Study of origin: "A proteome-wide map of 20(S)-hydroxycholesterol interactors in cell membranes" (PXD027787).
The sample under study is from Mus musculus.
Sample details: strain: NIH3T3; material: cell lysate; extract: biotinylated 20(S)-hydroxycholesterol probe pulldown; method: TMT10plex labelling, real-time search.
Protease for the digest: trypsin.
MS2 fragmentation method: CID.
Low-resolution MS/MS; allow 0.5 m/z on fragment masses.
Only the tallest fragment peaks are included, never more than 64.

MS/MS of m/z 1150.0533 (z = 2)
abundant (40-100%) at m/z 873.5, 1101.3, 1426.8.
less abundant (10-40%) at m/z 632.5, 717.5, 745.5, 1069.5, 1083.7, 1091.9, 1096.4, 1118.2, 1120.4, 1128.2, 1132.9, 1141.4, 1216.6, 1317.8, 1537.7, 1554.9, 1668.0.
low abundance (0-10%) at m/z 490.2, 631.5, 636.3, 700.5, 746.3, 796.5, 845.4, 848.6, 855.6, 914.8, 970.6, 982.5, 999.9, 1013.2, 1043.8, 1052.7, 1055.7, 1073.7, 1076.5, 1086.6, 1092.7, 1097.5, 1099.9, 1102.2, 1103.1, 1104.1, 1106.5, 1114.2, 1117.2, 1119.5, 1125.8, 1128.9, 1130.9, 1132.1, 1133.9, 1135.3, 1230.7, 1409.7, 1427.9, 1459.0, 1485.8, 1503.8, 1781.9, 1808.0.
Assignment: [TMT6plex]-SNSNIQPIFSWC[Carbamidomethyl]GSTESR
Match probability: 99%
Other candidates: none in contention
Mods: a TMT 6/10/11-plex tag on the N-terminus and carbamidomethylation on C12
Mass error: +0.8 ppm
Intensity explained: 52%
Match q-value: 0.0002
Protein: Protein O-glucosyltransferase 2 (Poglut2, Q9JHP7)
Measured neutral mass: 2298.092 Da
Fragment assignments: y12 = 1426.8, b6 = 873.5, b8 = 1083.7, b5 = 745.5, y10 = 1216.6, y9 = 1069.5, y13 = 1554.9, y13-NH3 = 1537.7, a5 = 717.5, b4 = 632.5, y14 = 1668.0, precursor-H2O²⁺ = 1141.4, b10 = 1317.8, b9 = 1230.7, y7 = 796.5, y6 = 636.3, y8 = 982.5, y12-NH3 = 1409.7, a6 = 845.4, b14 = 1808.0, b7 = 970.6, b11-H2O = 1485.8, b6-H2O = 855.6, y12 M+1 = 1427.9, b11 = 1503.8, a8 = 1055.7, y15 = 1781.9